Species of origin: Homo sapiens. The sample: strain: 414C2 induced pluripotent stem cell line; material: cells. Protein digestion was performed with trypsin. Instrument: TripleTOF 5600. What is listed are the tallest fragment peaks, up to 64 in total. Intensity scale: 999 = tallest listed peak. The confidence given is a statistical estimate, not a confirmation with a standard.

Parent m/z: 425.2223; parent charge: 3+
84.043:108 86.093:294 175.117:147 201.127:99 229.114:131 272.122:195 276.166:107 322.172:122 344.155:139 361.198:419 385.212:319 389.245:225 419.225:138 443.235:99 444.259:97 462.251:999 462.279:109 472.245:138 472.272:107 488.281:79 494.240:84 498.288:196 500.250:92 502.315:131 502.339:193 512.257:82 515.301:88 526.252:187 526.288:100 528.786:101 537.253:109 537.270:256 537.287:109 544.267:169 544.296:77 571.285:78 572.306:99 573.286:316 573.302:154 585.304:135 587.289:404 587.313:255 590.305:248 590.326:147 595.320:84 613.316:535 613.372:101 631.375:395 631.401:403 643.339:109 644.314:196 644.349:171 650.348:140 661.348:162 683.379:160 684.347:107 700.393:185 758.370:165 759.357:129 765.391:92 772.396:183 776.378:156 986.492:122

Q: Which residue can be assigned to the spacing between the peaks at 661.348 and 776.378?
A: With a residue mass of 115.027, aspartate (D) matches the gap of 115.030.

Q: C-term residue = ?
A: Arginine, symbol R.

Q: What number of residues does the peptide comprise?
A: The peptide is 11 residues long.

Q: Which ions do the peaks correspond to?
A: {"y1": 175.12, "y2": 361.20, "y3": 462.25, "y4": 590.31, "y5": 661.35, "y6": 776.38, "b4": 385.21, "b5": 498.29, "b6": 613.32, "b7": 684.35, "y4-NH3": 573.29, "y5-H2O": 643.34, "y5-NH3": 644.31, "y5-H2O++": 322.17, "y6-H2O": 758.37, "y6-NH3": 759.36, "y8-NH3++": 494.24, "b6-H2O": 595.32, "prec-H2O+++": 419.23, "GVD internal": 272.12, "Q-NH3 immonium": 84.04}

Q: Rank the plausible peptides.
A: {"LGVDLDAQTWR": 0.99}

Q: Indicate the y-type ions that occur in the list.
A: y1, y2, y3, y4, y5 and y6.